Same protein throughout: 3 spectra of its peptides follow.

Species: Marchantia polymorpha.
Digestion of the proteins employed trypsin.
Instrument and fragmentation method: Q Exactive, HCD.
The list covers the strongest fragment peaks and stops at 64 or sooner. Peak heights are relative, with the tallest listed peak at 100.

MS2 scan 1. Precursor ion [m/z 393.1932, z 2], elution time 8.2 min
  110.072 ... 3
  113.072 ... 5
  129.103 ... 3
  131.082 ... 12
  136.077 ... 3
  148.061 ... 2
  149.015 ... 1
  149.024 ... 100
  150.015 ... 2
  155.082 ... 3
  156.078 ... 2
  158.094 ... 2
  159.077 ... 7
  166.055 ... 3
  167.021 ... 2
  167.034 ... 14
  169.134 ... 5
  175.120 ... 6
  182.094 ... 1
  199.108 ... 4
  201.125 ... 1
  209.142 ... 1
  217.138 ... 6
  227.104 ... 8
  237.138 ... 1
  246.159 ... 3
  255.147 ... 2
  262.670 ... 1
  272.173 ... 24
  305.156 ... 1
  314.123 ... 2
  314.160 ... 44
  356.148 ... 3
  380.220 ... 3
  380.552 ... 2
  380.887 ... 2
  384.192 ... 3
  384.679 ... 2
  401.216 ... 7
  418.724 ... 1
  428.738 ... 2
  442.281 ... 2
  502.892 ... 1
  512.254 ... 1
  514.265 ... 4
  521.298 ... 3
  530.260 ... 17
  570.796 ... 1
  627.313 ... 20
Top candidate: GTPEEPR [99%]
Peak identities:
y5++	314.160
y2	272.173
y5	627.313
y4	530.260
a2	131.082
internal PE	227.104
b2	159.077
y3	401.216
y1	175.120
internal TP	199.108
internal PEE	356.148
precursor-H2O++	384.192
y2-NH3	255.147
precursor-NH3++	384.679
y1-NH3	158.094
y4-H2O	512.254
y5-H2O++	305.156

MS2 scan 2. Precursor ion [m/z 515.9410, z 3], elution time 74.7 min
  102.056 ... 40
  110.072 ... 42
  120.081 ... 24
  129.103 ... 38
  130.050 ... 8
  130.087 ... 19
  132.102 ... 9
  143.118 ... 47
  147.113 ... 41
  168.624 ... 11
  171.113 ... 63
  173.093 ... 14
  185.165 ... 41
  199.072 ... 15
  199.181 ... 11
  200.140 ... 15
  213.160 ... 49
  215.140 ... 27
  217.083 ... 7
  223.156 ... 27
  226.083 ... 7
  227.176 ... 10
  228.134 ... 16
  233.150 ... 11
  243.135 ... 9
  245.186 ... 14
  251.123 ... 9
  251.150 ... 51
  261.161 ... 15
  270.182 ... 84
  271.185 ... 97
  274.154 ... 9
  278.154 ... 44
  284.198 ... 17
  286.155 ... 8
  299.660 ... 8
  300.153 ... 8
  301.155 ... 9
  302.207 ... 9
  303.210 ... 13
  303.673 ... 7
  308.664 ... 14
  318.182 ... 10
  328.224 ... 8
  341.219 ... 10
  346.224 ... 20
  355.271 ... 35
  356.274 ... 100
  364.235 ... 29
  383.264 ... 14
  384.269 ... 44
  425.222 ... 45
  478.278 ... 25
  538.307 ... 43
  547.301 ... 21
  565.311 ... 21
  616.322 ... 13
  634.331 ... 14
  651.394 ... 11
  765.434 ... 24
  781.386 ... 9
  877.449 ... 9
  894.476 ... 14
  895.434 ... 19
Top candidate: HLINSSENILFMK [99%]
Peak identities:
b2	251.150
y3	425.222
y2	278.154
y4	538.307
imm H	110.072
y1	147.113
imm E	102.056
y1-H2O	129.103
b3	364.235
a2	223.156
b4	478.278
imm F	120.081
y6	765.434
b5-H2O	547.301
b5	565.311
b3-H2O	346.224
y1-NH3	130.087
b8	895.434
y7	894.476
b6-H2O	634.331
y5	651.394
internal LIN	341.219
b5-H2O++	274.154
y7-NH3	877.449
b7	781.386

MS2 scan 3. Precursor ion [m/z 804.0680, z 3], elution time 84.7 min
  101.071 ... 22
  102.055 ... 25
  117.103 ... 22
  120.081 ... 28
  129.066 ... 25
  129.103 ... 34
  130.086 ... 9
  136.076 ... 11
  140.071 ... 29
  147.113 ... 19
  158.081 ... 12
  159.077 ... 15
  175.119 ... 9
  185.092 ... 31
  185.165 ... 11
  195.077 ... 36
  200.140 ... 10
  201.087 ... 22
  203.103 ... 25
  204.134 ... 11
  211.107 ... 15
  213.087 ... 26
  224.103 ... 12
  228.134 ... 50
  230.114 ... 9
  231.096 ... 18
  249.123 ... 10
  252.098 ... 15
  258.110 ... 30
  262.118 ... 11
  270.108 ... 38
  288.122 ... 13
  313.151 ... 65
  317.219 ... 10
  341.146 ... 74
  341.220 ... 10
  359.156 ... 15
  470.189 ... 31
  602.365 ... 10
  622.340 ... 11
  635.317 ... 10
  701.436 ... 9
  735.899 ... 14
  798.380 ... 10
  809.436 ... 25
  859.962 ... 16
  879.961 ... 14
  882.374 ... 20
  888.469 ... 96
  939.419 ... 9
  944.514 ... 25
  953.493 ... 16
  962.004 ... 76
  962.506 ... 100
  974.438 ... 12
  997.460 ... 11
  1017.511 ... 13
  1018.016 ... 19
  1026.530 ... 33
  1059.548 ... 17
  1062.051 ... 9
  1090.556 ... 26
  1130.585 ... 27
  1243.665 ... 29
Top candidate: ETGAEFGTFNILADNEVREGLK [99%]
Peak identities:
y17++ M+1	962.506
y16++	888.469
y17++	962.004
b4-H2O	341.146
internal NI	228.134
b3-H2O	270.108
y1-H2O	129.103
y18++	1026.530
b5-H2O	470.189
internal GAE	258.110
y11	1243.665
imm F	120.081
y10	1130.585
b2-H2O	213.087
y20++	1090.556
a2	203.103
internal GA	129.066
y14++	809.436
y8	944.514
a1	102.055
internal AE	201.087
internal GA-CO	101.071
y18-NH3++	1018.016
y1	147.113
b2	231.096
y9	1059.548
y17-NH3++	953.493
y15++	859.962
b4	359.156
internal TG	159.077
y13++	735.899
y16-NH3++	879.961
y18-H2O++	1017.511
b3	288.122
internal FN	262.118
y11++	622.340
internal NIL	341.220
y5	602.365
internal TF	249.123
y3	317.219
internal NI-CO	200.140
y19++	1062.051
internal TGA	230.114
y6	701.436
y1-NH3	130.086

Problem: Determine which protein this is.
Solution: Thioredoxin domain-containing protein (AXG93_17s1020, A0A176VHX6).

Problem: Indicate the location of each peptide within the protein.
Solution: GTPEEPR (312-318), ETGAEFGTFNILADNEVREGLK (331-352), HLINSSENILFMK (406-418).

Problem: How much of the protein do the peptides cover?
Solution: Sequence coverage is 8% (42 of 498 residues).